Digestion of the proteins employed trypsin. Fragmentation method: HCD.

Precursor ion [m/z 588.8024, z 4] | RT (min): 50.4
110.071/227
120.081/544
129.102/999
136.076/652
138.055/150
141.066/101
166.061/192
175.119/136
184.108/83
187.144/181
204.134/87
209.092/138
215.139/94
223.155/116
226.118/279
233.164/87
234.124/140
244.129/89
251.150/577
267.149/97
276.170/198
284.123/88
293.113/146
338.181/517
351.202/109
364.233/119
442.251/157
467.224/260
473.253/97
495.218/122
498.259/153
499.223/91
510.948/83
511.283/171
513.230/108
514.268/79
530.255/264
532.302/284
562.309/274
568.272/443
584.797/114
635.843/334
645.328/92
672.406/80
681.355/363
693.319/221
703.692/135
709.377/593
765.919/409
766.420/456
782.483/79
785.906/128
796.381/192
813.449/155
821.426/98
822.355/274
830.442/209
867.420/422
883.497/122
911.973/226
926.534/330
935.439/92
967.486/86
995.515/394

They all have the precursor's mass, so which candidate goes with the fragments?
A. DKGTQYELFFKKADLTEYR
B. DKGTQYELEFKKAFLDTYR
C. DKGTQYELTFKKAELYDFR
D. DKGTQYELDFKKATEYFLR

Chosen: A (DKGTQYELFFKKADLTEYR).

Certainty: confident
Peak annotations:
| m/z | ion |
|---|---|
| 120.081 | immonium F |
| 136.076 | immonium Y |
| 175.119 | y1 |
| 187.144 | internal-LT-CO |
| 215.139 | internal-LT |
| 226.118 | b2-H2O |
| 244.129 | b2 |
| 276.170 | internal-FK |
| 284.123 | b3-NH3 |
| 293.113 | internal-YE |
| 338.181 | y2 |
| 467.224 | y3 |
| 473.253 | y11^3 |
| 498.259 | y8^2 |
| 510.948 | y12^3 |
| 513.230 | b5-NH3 |
| 530.255 | b5 |
| 562.309 | y9^2 |
| 568.272 | y4 |
| 635.843 | y10^2 |
| 681.355 | y5 |
| 693.319 | b6 |
| 703.692 | y17^3 |
| 709.377 | y11^2 |
| 765.919 | y12^2 |
| 766.420 | y12^2+i |
| 796.381 | y6 |
| 821.426 | y13-H2O^2 |
| 822.355 | b7 |
| 830.442 | y13^2 |
| 867.420 | y7 |
| 911.973 | y14^2 |
| 935.439 | b8 |
| 967.486 | y15-NH3^2 |
| 995.515 | y8 |